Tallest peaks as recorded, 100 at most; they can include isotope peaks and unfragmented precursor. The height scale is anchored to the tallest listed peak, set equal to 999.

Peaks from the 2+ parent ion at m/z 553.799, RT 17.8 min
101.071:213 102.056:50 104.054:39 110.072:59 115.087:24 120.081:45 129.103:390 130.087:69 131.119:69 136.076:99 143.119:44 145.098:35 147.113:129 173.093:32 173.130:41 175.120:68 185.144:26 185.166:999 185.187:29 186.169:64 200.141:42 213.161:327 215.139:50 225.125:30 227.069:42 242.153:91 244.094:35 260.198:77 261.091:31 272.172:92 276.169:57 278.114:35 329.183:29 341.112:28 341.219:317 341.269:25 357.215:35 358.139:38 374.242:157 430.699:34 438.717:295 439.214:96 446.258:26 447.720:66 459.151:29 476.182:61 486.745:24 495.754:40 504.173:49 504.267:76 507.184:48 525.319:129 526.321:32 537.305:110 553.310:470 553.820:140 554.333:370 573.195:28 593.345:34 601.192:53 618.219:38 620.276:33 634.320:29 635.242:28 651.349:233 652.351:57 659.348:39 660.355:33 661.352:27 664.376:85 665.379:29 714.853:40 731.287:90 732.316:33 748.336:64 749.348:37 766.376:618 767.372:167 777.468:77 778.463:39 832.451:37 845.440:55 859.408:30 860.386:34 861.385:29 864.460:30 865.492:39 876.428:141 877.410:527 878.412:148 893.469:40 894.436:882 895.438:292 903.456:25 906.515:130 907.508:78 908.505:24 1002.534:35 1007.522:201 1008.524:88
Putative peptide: VLQDNYNLK
Confidence: high, 99%
Chemical formula: C49H79N13O16
Bond coverage: 8 of 8
Identified fragments: 101.071 Imm-Q; 129.103 y1-H2O; 130.087 y1-NH3; 136.076 Imm-Y; 147.113 y1; 185.166 a2; 186.169 a2+i; 213.161 b2; 242.153 int(LQ); 244.094 int(QD); 260.198 y2; 278.114 int(NY); 341.219 b3; 357.215 y3-NH3; 358.139 int(QDN); 374.242 y3; 438.717 y7-H2O^2; 439.214 y7-H2O^2+i; 447.720 y7^2; 495.754 y8-NH3^2; 504.267 y8^2; 507.184 int(DNYN); 537.305 y4; 634.320 y5-NH3; 651.349 y5; 652.351 y5+i; 766.376 y6; 876.428 y7-H2O; 877.410 y7-NH3; 878.412 y7-NH3+i; 894.436 y7; 895.438 y7+i; 1007.522 y8; 1008.524 y8+i

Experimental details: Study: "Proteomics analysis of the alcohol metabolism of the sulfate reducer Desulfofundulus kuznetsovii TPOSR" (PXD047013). The sample material stems from Desulfofundulus sp. TPOSR. Sample details: strain: TPOSR (DSM 110707); genome: GCF_011393055.1; material: cells; treatment: lactate (20 mM) as electron donor; time: mid-exponential phase. Protein digestion was performed with trypsin. Fragmentation: HCD; instrument: Orbitrap Exploris 480.